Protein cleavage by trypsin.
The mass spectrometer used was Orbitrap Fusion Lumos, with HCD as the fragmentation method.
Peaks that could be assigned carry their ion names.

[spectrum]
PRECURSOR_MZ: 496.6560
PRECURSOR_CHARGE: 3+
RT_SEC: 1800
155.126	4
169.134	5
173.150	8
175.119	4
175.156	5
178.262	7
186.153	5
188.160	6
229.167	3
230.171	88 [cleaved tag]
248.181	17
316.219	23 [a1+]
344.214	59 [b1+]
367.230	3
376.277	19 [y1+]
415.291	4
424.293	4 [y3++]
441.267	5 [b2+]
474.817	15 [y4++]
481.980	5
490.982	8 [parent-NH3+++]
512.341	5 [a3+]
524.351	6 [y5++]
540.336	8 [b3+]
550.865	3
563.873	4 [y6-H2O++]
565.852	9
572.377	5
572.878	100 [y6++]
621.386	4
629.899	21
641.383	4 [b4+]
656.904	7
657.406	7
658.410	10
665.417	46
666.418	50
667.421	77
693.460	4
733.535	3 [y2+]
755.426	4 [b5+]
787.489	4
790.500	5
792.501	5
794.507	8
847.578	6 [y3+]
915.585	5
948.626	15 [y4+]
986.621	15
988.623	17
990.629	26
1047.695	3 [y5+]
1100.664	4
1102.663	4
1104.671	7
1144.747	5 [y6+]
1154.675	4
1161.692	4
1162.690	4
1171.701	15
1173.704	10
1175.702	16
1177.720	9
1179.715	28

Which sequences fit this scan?
1. (tmt)-NPVTNK(tmt)K(tmt) (99%)

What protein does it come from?
Small nuclear ribonucleoprotein polypeptide A' (Snrpa1, A0A3L7HXL1), residues 123 to 129.

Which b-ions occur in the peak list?
b1, b2, b3, b4 and b5.